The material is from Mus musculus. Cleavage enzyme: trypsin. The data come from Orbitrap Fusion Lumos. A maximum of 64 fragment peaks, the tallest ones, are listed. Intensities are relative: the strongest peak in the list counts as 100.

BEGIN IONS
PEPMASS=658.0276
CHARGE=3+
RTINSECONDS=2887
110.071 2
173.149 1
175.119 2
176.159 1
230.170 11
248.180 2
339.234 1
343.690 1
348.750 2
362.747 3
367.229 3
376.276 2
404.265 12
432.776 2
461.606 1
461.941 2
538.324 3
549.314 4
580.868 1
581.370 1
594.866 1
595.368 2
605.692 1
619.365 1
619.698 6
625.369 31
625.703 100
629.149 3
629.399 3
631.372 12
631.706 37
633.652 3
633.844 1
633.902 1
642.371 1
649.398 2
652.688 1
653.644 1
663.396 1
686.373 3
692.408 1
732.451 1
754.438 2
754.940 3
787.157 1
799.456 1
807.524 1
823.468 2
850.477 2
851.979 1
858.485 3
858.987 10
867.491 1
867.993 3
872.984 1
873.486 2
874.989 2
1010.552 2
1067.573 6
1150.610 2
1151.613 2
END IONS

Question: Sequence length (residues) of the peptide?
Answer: It contains 13 residues.

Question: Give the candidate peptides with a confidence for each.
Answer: [TMT6plex]-HK[TMT6plex]T[Phospho]GPNLHGLFGR (99%)

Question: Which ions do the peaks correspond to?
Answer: 175.119: y1, 549.314: y5, 686.373: y6, 343.690: y6^2, 799.456: y7, 1010.552: y9, 1067.573: y10, 367.229: b1, 362.747: b2^2, 1150.610: y11-H3PO4, 754.438: y12-H3PO4^2, 807.524: b3-H3PO4, 404.265: b3-H3PO4^2, 432.776: b4-H3PO4^2, 538.324: b6-H3PO4^2, 594.866: b7-H3PO4^2, 663.396: b8-H3PO4^2, 339.234: a1, 625.369: prec-H3PO4^3, 110.071: imm H, 230.170: cleaved tag, 595.368: b7-H3PO4^2 isotope, 754.940: y12-H3PO4^2 isotope, 1151.613: y11-H3PO4 isotope

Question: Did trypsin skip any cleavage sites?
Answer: Missed cleavages: 1; C-terminal to K2.

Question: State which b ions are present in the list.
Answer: b1 and b2.

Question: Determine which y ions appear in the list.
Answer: y1, y5, y6, y7, y9 and y10.